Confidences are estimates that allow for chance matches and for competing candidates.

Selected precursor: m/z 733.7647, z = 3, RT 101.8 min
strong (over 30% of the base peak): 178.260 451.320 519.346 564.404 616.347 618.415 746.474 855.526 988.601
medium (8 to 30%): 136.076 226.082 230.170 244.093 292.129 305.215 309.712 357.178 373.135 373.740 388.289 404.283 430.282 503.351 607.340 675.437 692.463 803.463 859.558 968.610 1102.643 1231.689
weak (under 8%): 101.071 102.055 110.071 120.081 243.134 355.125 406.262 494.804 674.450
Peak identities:
  451.32 y1 +K[TMTpro]
  564.40 y2 +I
  692.46 y3 +Q
  855.53 y4 +Y
  968.61 y5 +I
  406.26 b1 +[TMTpro]-T
  519.35 b2 +I
  618.42 b3 +V
  746.47 b4 +Q
  859.56 b5 +L
  988.60 b6 +E
  1102.64 b7 +N
  1231.69 b8 +E
  674.45 y3-H2O
  675.44 y3-NH3
  226.08 internal EN-H2O
  243.13 internal LE
  244.09 internal EN
  292.13 internal YQ
  355.13 internal ENE-H2O
  357.18 internal LEN
  373.14 internal ENE
  101.07 imm. Q
  102.06 imm. E
  136.08 imm. Y
  305.22 cleaved tag
Proposed sequence: [TMTpro]-TIVQLENEIYQIK[TMTpro] - 0.90
PTMs: a TMTpro tag on the N-terminus and a TMTpro tag on K13 | Formula: C88[13C]14H169N19[15N]4O29 | Theoretical neutral mass: 2198.2808 Da | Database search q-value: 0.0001 | Source protein: Pre-mRNA-splicing factor SPF27 (Bcas2, Q9D287) | Taxon: Mus musculus

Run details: Sample from Mus musculus. Sample details: material: heart. Protein digestion was performed with trypsin. Fragmentation: HCD; instrument: Orbitrap Fusion Lumos.